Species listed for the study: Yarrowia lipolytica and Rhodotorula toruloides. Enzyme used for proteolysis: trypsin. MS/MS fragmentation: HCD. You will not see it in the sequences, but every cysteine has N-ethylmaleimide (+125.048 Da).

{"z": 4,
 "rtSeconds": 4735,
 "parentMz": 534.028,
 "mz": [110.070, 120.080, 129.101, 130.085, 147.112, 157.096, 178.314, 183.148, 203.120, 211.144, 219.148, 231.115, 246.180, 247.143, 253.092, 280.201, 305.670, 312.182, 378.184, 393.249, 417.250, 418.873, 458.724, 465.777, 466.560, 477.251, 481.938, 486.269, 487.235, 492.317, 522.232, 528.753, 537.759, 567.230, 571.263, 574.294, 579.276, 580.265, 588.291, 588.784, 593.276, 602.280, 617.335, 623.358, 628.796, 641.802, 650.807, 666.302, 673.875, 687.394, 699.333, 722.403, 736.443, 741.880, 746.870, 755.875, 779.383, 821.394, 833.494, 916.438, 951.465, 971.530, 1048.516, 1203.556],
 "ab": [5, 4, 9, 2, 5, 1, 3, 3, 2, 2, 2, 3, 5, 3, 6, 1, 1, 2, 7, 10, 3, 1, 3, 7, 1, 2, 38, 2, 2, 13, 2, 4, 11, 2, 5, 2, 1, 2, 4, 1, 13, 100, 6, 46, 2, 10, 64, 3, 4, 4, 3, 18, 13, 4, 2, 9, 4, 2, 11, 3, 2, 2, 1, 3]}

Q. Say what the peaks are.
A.
ion	m/z
b10++	602.28
b11++	650.81
y5	623.36
y4	492.32
b10-H2O++	593.28
y6	736.44
b9++	537.76
y7	833.49
b11-H2O++	641.80
y3	393.25
y1-H2O	129.10
b13++	755.88
y8++	465.78
int(MVF)	378.18
b2	253.09
Imm-H	110.07
y2	246.18
y1	147.11
Imm-F	120.08
b9-H2O++	528.75
b6	779.38
b12++	699.33
y7++	417.25
b7++	458.72
int(PI-CO)	183.15
b10	1203.56
int(VF)	247.14
int(MV)	231.12
b7	916.44
b5	666.30
int(MV-CO)	203.12
int(MVFV)	477.25
y1-NH3	130.09
b8++	487.24
int(PI)	211.14
int(VF-CO)	219.15
y5++	312.18
b14++	821.39
b13-H2O++	746.87
b4	567.23
b12+++	466.56

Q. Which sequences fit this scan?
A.
#1 HDWQVLHGTEPPIMVFVK (99%)

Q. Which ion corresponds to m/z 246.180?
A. m/z 246.180: y2, the last 2 residues (VK), charge 1+.